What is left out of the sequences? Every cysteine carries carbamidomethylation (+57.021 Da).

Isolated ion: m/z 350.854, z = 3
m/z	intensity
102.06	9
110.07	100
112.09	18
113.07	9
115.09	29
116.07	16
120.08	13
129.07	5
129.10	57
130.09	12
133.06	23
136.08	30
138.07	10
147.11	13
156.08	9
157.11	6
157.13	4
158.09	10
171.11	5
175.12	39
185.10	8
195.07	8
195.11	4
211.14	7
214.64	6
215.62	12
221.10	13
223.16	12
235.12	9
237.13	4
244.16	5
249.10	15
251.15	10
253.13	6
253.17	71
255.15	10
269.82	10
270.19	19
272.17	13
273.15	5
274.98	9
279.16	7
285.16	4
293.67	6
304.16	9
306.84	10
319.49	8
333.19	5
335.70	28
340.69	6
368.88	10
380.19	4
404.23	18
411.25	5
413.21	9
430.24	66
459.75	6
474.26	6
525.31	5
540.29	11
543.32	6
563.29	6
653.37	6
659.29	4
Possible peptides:
#1 DQHIERPR, probability 99%
Molecular formula: C43H71N17O14
Intensity explained: 33%
Backbone bonds with an ion: 6 of 7
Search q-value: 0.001
Organism: Arabidopsis thaliana
Fragment annotation: Imm-E at 102.06, Imm-H at 110.07, Imm-R-NH3 at 112.09, y1-H2O at 157.11, y1-NH3 at 158.09, y1 at 175.12, y3²⁺ at 214.64, y2-NH3 at 255.15, y6³⁺ at 269.82, y2 at 272.17, y4²⁺ at 279.16, y5²⁺ at 335.70, internal HIE at 380.19, y6²⁺ at 404.23, y3-NH3 at 411.25, y7-NH3²⁺ at 459.75, y4-NH3 at 540.29, y5-NH3 at 653.37

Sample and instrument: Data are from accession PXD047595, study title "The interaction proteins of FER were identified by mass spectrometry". Sample species: Arabidopsis thaliana. Experimental condition: genotype: FER-GFP transgenic; treatment: FER-GFP pull-down. Proteins were cut into peptides with trypsin. Recorded with HCD fragmentation (instrument: Q Exactive Plus).